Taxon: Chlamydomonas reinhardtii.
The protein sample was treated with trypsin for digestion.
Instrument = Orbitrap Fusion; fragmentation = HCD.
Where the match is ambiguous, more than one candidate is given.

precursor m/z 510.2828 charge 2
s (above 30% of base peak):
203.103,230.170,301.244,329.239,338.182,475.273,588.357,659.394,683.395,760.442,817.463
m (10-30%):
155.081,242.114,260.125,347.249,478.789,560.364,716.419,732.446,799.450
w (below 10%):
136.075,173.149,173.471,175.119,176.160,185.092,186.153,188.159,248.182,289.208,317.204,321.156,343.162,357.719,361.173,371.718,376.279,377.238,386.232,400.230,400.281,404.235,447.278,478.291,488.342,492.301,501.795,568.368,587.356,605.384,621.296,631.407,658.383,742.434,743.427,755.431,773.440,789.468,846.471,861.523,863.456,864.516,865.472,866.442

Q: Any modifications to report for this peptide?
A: Yes, it is modified: a TMT 6/10/11-plex tag on the N-terminus.

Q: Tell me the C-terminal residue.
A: Serine, i.e. S.

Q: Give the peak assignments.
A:
- 155.081: internal-GP
- 185.092: y2-H2O
- 203.103: y2
- 230.170: tag ion
- 242.114: y3-H2O
- 260.125: y3
- 289.208: a1
- 317.204: b1
- 343.162: y4-H2O
- 361.173: y4
- 404.235: b2
- 447.278: a3
- 475.273: b3
- 560.364: a4
- 588.357: b4
- 659.394: b5
- 732.446: a6
- 742.434: b6-H2O
- 760.442: b6
- 789.468: a7
- 799.450: b7-H2O
- 817.463: b7

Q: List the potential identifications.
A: [TMT6plex]-SSALATGPS (0.99)

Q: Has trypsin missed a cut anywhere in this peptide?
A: Missed cleavages: none.

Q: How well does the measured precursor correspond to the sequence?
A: Calculated m/z: 510.2822; error: +1.2 ppm.

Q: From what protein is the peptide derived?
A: Uncharacterized protein (CHLRE_09g392867v5, A0A2K3DCH9), residues 3744 to 3752 (other genes whose proteins hold it: 1).